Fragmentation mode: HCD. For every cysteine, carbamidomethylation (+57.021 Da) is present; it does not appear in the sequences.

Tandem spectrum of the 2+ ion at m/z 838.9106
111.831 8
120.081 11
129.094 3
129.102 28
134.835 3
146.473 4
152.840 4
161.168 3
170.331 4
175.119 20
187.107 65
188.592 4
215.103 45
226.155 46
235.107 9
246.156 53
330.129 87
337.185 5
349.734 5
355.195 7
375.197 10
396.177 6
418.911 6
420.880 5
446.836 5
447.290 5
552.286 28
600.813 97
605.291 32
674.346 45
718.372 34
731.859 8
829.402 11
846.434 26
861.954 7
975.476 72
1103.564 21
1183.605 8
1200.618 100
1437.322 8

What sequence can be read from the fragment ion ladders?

Precursor: m/z 838.9106; charge: 2+; neutral mass: 1675.807 Da.

The y ladder begins at 19.018 (water plus a proton) and is read from the C-terminus:
y1 175.119: +156.101 = R
y2 246.156: +71.037 = A
y3 375.197: +129.041 = E
y5 605.291: +230.094 = a gap consistent with E + T, or M + V
y6 718.372: +113.081 = L/I
y7 846.434: +128.062 = Q
y8 975.476: +129.042 = E
y9 1103.564: +128.088 = K
y10 1200.618: +97.054 = P
From the final y ion to the full peptide (MH+): 476.20 = residues left unassigned

b ladder from the N-terminus, baseline proton = 1.007:
b2 215.103: +214.096 = a gap consistent with D + V
b3 330.129: +115.026 = D

b 330.129 plus y 1200.618 differs from the neutral mass plus two protons by 147.07 = F

That gives [214.096]DFPKEQL[230.094]EAR; these steps do not settle the rest. L stands for leucine or isoleucine, which have the same mass.

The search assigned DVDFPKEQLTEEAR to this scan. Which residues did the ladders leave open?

DV weighs 214.095, for the gap of 214.096.
TE weighs 230.090, for the gap of 230.094.
The whole peptide comes to 1675.805 Da, against 1675.807 measured.

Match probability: 0.99
Explained peaks: 175.119 (y1), 246.156 (y2), 375.197 (y3), 605.291 (y5), 718.372 (y6), 846.434 (y7), 975.476 (y8), 1103.564 (y9), 552.286 (y9++), 1200.618 (y10), 600.813 (y10++), 674.346 (y11++), 731.859 (y12++), 215.103 (b2), 330.129 (b3), 829.402 (y7-NH3), 1183.605 (y10-NH3), 187.107 (a2), 226.155 (internal PK), 337.185 (internal PKE-H2O), 355.195 (internal PKE), 120.081 (imm(F))